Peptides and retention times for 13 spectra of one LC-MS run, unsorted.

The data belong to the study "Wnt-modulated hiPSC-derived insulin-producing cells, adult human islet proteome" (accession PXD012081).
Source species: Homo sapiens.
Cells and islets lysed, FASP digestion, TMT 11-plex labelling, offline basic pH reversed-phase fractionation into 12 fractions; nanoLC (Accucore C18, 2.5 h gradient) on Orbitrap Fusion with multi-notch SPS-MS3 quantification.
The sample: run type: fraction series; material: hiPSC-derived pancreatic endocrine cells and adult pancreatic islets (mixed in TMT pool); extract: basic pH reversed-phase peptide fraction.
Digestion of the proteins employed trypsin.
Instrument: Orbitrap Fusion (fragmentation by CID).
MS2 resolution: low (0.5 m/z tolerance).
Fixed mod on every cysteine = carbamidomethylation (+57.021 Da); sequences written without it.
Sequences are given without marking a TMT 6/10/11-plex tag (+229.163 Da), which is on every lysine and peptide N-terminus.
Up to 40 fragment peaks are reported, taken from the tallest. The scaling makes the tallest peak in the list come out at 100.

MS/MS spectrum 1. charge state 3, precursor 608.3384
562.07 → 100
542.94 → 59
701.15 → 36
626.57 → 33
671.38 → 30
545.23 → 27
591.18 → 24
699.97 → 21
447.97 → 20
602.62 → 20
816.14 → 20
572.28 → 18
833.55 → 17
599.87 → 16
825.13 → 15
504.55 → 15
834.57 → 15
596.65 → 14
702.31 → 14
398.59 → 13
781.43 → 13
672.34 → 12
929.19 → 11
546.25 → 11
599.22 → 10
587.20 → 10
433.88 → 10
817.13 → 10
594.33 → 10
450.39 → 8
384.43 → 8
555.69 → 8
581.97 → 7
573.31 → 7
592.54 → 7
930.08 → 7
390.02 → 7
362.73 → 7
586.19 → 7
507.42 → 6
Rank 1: RIPQAVIDEFYSR
How sure: very high
Peak identities:
572.28 y4
701.15 y5
816.14 y6
929.19 y7
362.73 b4^2
447.97 b6^2
504.55 b7^2
562.07 b8^2
626.57 b9^2
699.97 b10^2
781.43 b11^2
825.13 b12^2
573.31 y4 13C
702.31 y5 13C
817.13 y6 13C
930.08 y7 13C
tR = 107.4 min

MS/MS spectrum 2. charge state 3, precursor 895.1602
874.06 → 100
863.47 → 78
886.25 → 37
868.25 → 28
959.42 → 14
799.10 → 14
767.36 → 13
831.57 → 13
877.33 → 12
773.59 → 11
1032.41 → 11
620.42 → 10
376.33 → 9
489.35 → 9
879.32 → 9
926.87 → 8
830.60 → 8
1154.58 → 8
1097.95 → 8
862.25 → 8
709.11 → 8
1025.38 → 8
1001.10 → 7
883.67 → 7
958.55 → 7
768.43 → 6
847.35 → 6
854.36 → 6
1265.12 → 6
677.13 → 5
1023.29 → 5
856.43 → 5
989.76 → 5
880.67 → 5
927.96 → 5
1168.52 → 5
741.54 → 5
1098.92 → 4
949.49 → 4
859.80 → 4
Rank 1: M[+15.9949]KIPETLEEDQQFMLK
How sure: very high
Peak identities:
376.33 y1
489.35 y2
620.42 y3
767.36 y4
709.11 b8^2
773.59 b9^2
959.42 b12^2
1032.41 b13^2
1097.95 b14^2
830.60 b3-NH3
886.25 b11-H2O^2
1154.58 b15^2 or y15^2
768.43 y4 13C
tR = 127.6 min

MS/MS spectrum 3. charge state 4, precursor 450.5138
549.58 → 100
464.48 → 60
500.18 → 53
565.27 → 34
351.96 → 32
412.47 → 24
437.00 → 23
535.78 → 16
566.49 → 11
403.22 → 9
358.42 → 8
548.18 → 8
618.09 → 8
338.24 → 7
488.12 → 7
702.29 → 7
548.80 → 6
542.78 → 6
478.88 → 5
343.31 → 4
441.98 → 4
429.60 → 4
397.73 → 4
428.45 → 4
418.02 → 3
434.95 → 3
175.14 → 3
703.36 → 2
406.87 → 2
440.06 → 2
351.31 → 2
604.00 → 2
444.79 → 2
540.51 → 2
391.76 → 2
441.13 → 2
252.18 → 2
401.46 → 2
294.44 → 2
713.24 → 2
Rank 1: KQPDAVHNIYR
How sure: very high
Peak identities:
175.14 y1
338.24 y2
565.27 y4
702.29 y5
351.96 y5^2
437.00 y7^2
542.78 y9^2
464.48 b4^2
500.18 b5^2
549.58 b6^2
618.09 b7^2
412.47 b7^3
703.36 y5 13C
tR = 23.8 min

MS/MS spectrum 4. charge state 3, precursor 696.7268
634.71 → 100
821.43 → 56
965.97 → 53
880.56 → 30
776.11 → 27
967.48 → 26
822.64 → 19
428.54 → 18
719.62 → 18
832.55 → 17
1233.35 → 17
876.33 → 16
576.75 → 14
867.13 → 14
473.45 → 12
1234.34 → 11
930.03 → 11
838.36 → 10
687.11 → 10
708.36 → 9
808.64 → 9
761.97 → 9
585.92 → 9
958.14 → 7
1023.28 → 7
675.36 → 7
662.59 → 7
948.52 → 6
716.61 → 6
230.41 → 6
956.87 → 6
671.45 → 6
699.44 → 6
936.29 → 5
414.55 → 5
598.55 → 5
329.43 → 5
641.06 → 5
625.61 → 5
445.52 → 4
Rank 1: VGSPERPLSDLGLISYR
How sure: very high
Peak identities:
708.36 y6
821.43 y7
936.29 y8
1023.28 y9
808.64 y14^2
880.56 y16^2
329.43 b1
473.45 b3
699.44 b5
428.54 b6^2
576.75 b9^2
634.71 b10^2
719.62 b12^2
776.11 b13^2
832.55 b14^2
876.33 b15^2
838.36 b6-NH3
867.13 b15-H2O^2
948.52 b16-H2O^2
671.45 a5
tR = 117.8 min

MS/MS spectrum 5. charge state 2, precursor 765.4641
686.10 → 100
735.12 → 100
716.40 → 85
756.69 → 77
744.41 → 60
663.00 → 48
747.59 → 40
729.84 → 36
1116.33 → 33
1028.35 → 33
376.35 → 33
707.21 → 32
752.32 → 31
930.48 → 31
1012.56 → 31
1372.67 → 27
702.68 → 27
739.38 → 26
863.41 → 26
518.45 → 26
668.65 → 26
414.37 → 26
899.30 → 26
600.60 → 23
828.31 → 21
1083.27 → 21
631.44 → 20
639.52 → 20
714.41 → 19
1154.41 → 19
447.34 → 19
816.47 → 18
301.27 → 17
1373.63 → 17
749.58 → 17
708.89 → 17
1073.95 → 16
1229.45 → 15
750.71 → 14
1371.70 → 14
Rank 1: ALWNNALAAK
How sure: very high
Peak identities:
376.35 y1
447.34 y2
518.45 y3
631.44 y4
702.68 y5
816.47 y6
930.48 y7
1116.33 y8
301.27 b1
414.37 b2
600.60 b3
714.41 b4
828.31 b5
899.30 b6
1012.56 b7
756.69 precursor-H2O^2
tR = 101.4 min

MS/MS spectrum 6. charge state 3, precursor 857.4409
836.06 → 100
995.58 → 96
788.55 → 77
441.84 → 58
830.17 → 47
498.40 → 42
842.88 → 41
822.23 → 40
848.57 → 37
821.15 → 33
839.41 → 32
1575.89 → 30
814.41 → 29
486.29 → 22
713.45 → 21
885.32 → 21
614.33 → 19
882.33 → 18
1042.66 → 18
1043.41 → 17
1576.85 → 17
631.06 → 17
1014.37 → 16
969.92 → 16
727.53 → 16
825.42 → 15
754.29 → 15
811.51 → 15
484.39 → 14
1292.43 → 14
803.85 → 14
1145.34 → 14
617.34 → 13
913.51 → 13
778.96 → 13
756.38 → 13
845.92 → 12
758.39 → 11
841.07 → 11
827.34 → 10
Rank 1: QCVHQIPSVM[+15.9949]MEASIQPITR
How sure: high
Next best: QCVHQIPSVMM[+15.9949]EASIQPITR, very low
Too few site-determining ions to place the modification firmly.
Peak identities (first sequence):
486.29 y4
614.33 y5
727.53 y6
814.41 y7
885.32 y8
1014.37 y9
1145.34 y10
1292.43 y11
1575.89 y14
788.55 y14^2
617.34 b3
754.29 b4
882.33 b5
441.84 b5^2
995.58 b6
498.40 b6^2
713.45 b10^2
778.96 b11^2
836.06 y15-H2O^2
913.51 b14-H2O^2
969.92 b15-H2O^2
1576.85 y14 13C
tR = 94.2 min

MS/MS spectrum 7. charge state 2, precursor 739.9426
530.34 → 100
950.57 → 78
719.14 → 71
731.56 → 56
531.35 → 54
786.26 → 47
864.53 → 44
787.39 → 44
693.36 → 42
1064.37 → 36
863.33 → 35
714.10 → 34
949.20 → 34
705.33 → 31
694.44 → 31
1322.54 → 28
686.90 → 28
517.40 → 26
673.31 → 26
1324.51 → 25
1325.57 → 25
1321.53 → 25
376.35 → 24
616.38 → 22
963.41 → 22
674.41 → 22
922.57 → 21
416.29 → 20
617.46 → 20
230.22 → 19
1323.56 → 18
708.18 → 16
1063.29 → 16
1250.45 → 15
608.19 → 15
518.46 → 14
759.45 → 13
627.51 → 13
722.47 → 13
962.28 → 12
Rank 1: WTVGLYPGK
How sure: very high
Peak identities:
376.35 y1
530.34 y3
693.36 y4
863.33 y6
416.29 b1
517.40 b2
616.38 b3
673.31 b4
786.26 b5
tR = 108.8 min

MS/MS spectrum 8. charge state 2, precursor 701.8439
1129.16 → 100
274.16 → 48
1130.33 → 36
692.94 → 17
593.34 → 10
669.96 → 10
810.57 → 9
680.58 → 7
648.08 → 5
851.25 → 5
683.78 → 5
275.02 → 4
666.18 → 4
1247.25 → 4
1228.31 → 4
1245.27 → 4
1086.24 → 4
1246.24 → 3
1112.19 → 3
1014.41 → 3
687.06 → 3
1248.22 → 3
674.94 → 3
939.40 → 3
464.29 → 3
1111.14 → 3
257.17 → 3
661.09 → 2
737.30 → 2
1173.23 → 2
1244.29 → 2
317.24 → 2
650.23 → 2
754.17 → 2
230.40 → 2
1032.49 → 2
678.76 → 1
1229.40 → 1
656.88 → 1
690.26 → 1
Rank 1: SFEGSNYDVR
How sure: very high
Peak identities:
274.16 y2
666.18 y5
810.57 y7
939.40 y8
1086.24 y9
317.24 b1
464.29 b2
593.34 b3
650.23 b4
737.30 b5
851.25 b6
1014.41 b7
1129.16 b8
1228.31 b9
257.17 y2-NH3
692.94 precursor-H2O^2
1130.33 b8 13C
1229.40 b9 13C
tR = 28.4 min

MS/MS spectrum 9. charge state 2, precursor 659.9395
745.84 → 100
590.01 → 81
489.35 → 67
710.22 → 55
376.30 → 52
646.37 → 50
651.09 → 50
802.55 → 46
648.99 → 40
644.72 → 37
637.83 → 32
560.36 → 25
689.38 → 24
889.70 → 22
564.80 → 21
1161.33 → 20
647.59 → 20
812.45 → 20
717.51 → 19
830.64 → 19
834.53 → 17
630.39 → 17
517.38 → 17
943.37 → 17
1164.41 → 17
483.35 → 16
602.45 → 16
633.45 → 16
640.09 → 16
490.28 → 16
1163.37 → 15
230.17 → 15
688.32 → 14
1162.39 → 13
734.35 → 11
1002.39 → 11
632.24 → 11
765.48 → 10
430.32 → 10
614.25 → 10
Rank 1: SLSLSILK
How sure: very high
Peak identities:
376.30 y1
602.45 y3
689.38 y4
802.55 y5
889.70 y6
430.32 b2
517.38 b3
630.39 b4
717.51 b5
830.64 b6
943.37 b7
812.45 b6-H2O
489.35 y2 or a3
651.09 precursor-H2O^2
tR = 129.9 min

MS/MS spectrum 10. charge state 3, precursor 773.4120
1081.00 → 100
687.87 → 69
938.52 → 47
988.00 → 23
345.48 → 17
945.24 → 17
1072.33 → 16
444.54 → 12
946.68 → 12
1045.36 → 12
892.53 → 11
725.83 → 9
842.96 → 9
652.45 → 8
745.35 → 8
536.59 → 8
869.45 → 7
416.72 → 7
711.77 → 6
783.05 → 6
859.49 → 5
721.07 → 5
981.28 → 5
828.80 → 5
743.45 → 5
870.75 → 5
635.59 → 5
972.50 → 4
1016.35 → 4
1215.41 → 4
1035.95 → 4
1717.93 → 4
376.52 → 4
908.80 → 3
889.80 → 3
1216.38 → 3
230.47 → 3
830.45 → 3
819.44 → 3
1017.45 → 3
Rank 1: DVPCEDKFSFVCK
How sure: very high
Peak identities:
376.52 y1
536.59 y2
635.59 y3
687.87 y7^2
745.35 y8^2
889.80 y10^2
988.00 y12^2
345.48 b1
444.54 b2
830.45 b5
725.83 b8^2
tR = 105.1 min

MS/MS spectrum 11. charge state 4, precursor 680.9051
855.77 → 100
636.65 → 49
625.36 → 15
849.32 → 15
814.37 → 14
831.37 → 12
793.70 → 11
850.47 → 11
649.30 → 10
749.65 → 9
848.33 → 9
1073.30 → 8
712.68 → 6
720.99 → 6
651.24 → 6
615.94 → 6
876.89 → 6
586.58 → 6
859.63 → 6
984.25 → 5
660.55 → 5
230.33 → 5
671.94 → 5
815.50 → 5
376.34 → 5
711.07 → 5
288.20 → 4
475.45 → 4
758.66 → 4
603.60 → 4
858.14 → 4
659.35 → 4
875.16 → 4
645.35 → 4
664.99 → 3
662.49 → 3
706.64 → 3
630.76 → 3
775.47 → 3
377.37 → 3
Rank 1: LNEIDKESQKPFEVK
How sure: very high
Peak identities:
475.45 y2
848.33 y5
603.60 y6^2
711.07 y8^2
775.47 y9^2
636.65 y10^3
793.70 y14^3
814.37 b5
758.66 b9^2
625.36 b10^3
831.37 y5-NH3
815.50 b5 13C
tR = 97.4 min

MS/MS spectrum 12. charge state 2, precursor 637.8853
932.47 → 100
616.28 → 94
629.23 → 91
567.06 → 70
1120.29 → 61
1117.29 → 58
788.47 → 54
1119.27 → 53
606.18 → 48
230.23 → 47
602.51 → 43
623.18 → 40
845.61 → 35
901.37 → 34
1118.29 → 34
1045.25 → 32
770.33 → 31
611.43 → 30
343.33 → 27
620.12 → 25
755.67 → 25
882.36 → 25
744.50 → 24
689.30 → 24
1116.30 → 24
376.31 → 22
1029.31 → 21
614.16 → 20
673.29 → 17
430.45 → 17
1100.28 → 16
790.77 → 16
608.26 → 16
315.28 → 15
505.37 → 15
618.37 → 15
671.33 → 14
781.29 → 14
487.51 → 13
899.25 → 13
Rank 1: LSTASVIQAR
How sure: very high
Peak identities:
487.51 y4
673.29 y6
744.50 y7
845.61 y8
932.47 y9
343.33 b1
430.45 b2
602.51 b4
689.30 b5
788.47 b6
901.37 b7
671.33 b5-H2O
315.28 a1
629.23 precursor-H2O^2
tR = 43.1 min

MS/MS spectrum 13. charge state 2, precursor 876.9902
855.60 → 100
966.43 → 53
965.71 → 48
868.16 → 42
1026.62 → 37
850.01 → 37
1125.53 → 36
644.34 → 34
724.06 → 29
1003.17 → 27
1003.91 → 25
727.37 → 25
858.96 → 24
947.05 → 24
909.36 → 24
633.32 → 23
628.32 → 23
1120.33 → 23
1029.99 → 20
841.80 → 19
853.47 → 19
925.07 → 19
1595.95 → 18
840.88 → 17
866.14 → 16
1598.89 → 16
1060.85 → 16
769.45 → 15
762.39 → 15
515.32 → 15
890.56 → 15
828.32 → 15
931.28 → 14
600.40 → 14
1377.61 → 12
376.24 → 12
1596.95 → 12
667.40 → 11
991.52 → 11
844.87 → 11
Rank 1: GNNIVTYEWAK
How sure: very high
Peak identities:
376.24 y1
633.32 y3
762.39 y4
1026.62 y6
1125.53 y7
515.32 b3
628.32 b4
727.37 b5
828.32 b6
991.52 b7
1377.61 b10
600.40 a4
868.16 precursor-H2O^2
tR = 88.4 min